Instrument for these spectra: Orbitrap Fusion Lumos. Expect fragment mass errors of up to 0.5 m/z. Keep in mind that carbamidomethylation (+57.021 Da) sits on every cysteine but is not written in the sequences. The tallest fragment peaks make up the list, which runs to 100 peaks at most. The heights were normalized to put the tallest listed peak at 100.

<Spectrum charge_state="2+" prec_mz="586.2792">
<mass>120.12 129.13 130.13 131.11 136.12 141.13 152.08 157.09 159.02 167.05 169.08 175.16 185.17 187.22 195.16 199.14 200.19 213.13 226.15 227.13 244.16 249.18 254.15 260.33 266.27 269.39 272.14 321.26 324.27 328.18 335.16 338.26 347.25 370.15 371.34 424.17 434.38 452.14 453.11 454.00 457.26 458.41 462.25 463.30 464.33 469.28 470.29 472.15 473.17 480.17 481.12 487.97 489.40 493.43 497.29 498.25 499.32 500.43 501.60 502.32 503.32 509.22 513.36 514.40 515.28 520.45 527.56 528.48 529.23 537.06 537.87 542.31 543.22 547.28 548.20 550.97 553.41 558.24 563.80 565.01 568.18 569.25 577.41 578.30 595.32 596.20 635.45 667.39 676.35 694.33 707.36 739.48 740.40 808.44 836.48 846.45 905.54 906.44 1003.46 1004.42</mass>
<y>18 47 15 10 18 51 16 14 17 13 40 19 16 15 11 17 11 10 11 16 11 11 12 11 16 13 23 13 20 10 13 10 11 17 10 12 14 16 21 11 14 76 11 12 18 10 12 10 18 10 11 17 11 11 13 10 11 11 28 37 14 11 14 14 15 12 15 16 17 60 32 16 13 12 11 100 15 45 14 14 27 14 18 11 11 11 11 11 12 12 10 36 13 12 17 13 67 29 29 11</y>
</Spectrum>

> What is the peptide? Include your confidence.
APPS[Phospho]PEQLPR
Confidence in the match: almost certain
Runners-up: nothing close

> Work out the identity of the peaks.
175.16 y1; 272.14 y2; 513.36 y4; 739.48 y6; 906.44 y7; 1003.46 y8; 502.32 y8++; 550.97 y9++; 169.08 b2; 266.27 b3; 157.09 y1-H2O; 254.15 y2-H2O; 808.44 y7-H3PO4; 905.54 y8-H3PO4; 335.16 b4-H3PO4; 141.13 a2; 537.06 parent-H3PO4++; 577.41 parent-H2O++; 740.40 y6 13C; 1004.42 y8 13C

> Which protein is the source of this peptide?
Chromodomain-helicase-DNA-binding protein 5 (CHD5, Q8TDI0), residues 1628 to 1637.

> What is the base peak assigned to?
m/z 550.97 represents y9++, namely the last 9 residues (PPSPEQLPR), charge 2+.

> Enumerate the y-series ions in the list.
y1, y2, y4, y6, y7, y8 and y9.

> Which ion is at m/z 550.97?
Assignment for m/z 550.97: y9++, i.e. the last 9 residues (PPSPEQLPR), charge 2+.